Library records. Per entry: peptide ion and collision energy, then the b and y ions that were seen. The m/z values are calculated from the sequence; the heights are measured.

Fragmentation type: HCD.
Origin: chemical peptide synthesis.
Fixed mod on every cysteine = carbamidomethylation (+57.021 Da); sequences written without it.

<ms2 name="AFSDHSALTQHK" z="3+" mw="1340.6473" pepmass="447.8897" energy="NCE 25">
<Mz>147.113 219.113 284.172 412.230 461.249 513.278 518.762 562.278 626.362 635.812 697.399 716.300 784.431</Mz>
<relInt>30 110 50 10 180 80 50 999 50 320 50 20 80</relInt>
<annotation>"y1" "b2" "y2" "y3" "y8(2+)" "y4" "y9(2+)" "y10(2+)" "y5" "y11(2+)" "y6" "b7" "y7"</annotation>
</ms2>

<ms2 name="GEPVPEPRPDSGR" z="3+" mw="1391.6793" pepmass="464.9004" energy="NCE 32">
<Mz>175.119 187.071 284.124 319.172 392.707 505.754 531.252 555.289 603.815 1010.501</Mz>
<relInt>20 60 20 120 350 999 30 60 400 10</relInt>
<annotation>"y1" "b2" "b3" "y3" "y7(2+)" "y9(2+)" "y5" "y10(2+)" "y11(2+)" "y9"</annotation>
</ms2>

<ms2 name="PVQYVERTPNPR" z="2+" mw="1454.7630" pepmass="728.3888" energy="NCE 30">
<Mz>175.119 197.128 272.172 325.187 370.712 483.267 488.250 584.315 630.328 716.361 740.416 872.462 973.510 1184.606</Mz>
<relInt>735 235 911 999 500 646 294 558 235 558 705 206 235 793</relInt>
<annotation>"y1" "b2" "y2" "b3" "y6(2+)" "y4" "b4" "y5" "y10(2+)" "b6" "y6" "b7" "b8" "b10"</annotation>
</ms2>